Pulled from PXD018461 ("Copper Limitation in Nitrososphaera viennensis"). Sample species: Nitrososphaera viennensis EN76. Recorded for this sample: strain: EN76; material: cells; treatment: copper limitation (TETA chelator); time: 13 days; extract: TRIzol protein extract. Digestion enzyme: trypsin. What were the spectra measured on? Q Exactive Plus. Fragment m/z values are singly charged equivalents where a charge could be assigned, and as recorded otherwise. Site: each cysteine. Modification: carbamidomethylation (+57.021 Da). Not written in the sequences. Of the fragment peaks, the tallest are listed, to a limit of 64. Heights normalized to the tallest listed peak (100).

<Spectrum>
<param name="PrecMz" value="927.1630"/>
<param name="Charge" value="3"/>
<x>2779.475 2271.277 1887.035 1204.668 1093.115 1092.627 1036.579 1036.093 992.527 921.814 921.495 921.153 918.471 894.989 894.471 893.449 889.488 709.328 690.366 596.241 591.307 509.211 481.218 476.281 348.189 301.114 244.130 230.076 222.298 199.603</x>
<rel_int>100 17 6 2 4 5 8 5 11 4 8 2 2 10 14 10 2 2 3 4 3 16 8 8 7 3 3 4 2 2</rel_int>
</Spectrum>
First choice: DGGAAHSLALVPLRSPYGVVEVDKSNK (almost certain)
Modified residues: none
Monoisotopic mass: 2778.4664 Da
Precursor mass error: +0.3 ppm
Cleavages seen: 13 of 26
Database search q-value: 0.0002
Neutral mass: 2778.467 Da
Matched peaks: 348.189 y3, 476.281 y4, 591.307 y5, 690.366 y6, 918.471 y8, 894.471 y16++, 1887.035 y17, 1036.093 y19++, 1092.627 y20++, 2271.277 y21, 1204.668 y22++, 230.076 b3, 301.114 b4, 509.211 b6, 596.241 b7, 709.328 b8, 893.449 b10, 992.527 b11, 244.130 y2-NH3, 481.218 a6, 921.153 prec-H2O+++, 921.495 prec-NH3+++, 2779.475 prec